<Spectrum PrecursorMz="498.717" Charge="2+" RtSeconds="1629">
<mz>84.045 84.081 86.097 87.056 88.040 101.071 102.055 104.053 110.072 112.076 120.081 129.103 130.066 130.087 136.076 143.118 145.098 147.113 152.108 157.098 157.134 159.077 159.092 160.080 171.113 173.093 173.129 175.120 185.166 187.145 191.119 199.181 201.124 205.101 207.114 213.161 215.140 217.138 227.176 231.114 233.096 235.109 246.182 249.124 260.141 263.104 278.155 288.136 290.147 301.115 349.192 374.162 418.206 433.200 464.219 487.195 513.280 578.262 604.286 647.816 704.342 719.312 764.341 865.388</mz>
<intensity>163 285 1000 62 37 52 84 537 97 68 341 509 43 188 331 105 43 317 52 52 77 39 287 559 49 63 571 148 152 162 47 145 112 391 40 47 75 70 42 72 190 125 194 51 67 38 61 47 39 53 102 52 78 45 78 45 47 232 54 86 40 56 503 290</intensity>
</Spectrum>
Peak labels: 104.053 Imm-M | 129.103 y1-H2O+ | 764.341 y6+ | 205.101 a2+ | 147.113 y1+ | 865.388 y7+ | 159.092 Imm-W | 84.081 Imm-K-NH3 | 578.262 y5+ | 233.096 b2+ | 130.087 y1-NH3+ | 349.192 y3+ | 464.219 y4+ | 87.056 Imm-N | 278.155 y2+ | 301.115 internal-NDA | 374.162 y6-NH3++ | 433.200 y7++ | 487.195 internal-WNDA | 88.040 Imm-D
Peptide: MTWNDAMK
Match probability: 99%
Other contenders: n/a
Modified residues: none
Chemical formula: C42H65N11O13S2
Calculated monoisotopic mass: 995.4205 Da
Share of listed intensity explained: 42%
Backbone bonds with an ion: 7 of 7
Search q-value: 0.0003
Neutral mass: 995.419 Da
Stretches of unproven order: none

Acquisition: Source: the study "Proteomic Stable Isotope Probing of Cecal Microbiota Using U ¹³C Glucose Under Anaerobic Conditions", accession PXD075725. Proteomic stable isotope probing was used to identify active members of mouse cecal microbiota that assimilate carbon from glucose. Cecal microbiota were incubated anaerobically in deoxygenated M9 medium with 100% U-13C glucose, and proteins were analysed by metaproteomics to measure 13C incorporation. Experimental condition: organism: mouse cecal microbiota; treatment: 100% U-13C glucose labelling; medium: deoxygenated M9 medium with 0.3 g/L sodium thioglycolate; setting: anaerobic incubation. Proteolysis: trypsin. Acquisition: HCD on Orbitrap Fusion Lumos.